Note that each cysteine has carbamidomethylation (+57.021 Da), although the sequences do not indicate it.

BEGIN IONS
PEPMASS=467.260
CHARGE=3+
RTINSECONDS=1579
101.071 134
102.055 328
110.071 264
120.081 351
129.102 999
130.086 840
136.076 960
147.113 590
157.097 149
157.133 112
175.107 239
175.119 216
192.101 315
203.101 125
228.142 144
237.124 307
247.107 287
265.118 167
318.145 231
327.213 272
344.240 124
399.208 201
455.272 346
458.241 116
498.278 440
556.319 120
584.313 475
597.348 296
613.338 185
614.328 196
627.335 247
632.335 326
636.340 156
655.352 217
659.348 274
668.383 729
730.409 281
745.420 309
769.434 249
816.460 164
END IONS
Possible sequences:
  RAVQQ[Deamidated]AIQ[Deamidated]RAEK [fairly confident, 95%]
PTMs: deamidation on Q5 and deamidation on Q8
Molecular formula: C58H102N20O20
Explained intensity: 46%
Bond coverage: 7 of 11
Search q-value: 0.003
Peak identities: immonium Q at 101.071, immonium E at 102.055, y1-H2O at 129.102, y1-NH3 at 130.086, y1 at 147.113, b2 at 228.142, b3 at 327.213, b4 at 455.272, a5 at 556.319, b5 at 584.313, y5-H2O at 614.328, b11++ at 627.335, y5 at 632.335, b6 at 655.352, y6 at 745.420, y7 at 816.460

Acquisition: Protein cleavage by trypsin. Instrument and fragmentation method: Q Exactive Plus, HCD.